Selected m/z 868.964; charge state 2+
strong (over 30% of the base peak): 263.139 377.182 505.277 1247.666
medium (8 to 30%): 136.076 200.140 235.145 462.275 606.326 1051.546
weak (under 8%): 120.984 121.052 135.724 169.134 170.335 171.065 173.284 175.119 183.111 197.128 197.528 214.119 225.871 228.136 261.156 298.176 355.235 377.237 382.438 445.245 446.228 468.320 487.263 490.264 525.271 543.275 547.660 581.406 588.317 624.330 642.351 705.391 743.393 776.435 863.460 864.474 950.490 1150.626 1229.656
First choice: YVNIPVTSSAVTPFGGK
Estimated probability: 99%
Theoretical neutral mass: 1735.9145 Da
Bond coverage: 12 of 16
Source protein: Androgen-induced gene 1 protein-like (LOC113492858, A0A7E5VDI4)
Location: 24-40
Protein's organism: Trichoplusia ni
Fragment assignments: 261.156 is y3+, 505.277 is y5+, 606.326 is y6+, 705.391 is y7+, 776.435 is y8+, 863.460 is y9+, 950.490 is y10+, 1051.546 is y11+, 1150.626 is y12+, 1247.666 is y13+, 624.330 is y13++, 263.139 is b2+, 377.182 is b3+, 490.264 is b4+, 588.317 is y6-H2O+, 1229.656 is y13-H2O+, 235.145 is a2+, 169.134 is int. PV-CO, 197.128 is int. PV, 200.140 is int. NI-CO, 214.119 is int. VN, 228.136 is int. NI, 298.176 is int. PVT, 445.245 is int. VTPF, 543.275 is int. PVTSSA, 136.076 is Y immonium

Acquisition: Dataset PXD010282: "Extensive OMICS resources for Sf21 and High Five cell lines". The study's record names Spodoptera frugiperda and Trichoplusia ni. The sample: strain: High Five; material: cells; extract: tryptic peptides, high pH reversed-phase prefractionated; method: MaxQuant Andromeda peak list, HCD FTMS. The digest was prepared with trypsin. Note that fragments of known charge are reported as if singly charged.